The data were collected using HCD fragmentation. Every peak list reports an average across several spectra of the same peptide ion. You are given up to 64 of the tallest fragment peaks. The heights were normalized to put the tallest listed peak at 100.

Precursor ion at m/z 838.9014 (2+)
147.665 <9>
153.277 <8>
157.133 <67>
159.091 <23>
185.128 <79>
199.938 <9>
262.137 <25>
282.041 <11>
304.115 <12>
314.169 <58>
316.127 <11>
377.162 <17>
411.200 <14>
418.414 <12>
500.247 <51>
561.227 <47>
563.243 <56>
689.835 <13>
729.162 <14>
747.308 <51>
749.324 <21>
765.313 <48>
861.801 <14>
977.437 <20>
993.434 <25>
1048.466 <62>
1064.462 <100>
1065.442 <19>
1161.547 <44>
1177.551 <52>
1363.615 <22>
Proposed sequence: ALEWLADIW[Oxidation]WDDK
P(correct): 0.95
Other contenders: none
Modifications: oxidation on W9
Monoisotopic mass: 1675.7882 Da
Intensity explained: 68%
Cleavages seen: 9 of 12
Matched peaks: y8+ = 1064.46, b2+ = 185.13, a2+ = 157.13, b3+ = 314.17, y4+ = 563.24, y9+ = 1177.55, y5-H2O+ = 747.31, b4+ = 500.25, y5+ = 765.31, y7+ = 993.43, y2+ = 262.14, immonium W = 159.09, y10+ = 1363.62, y3+ = 377.16, int. EW = 316.13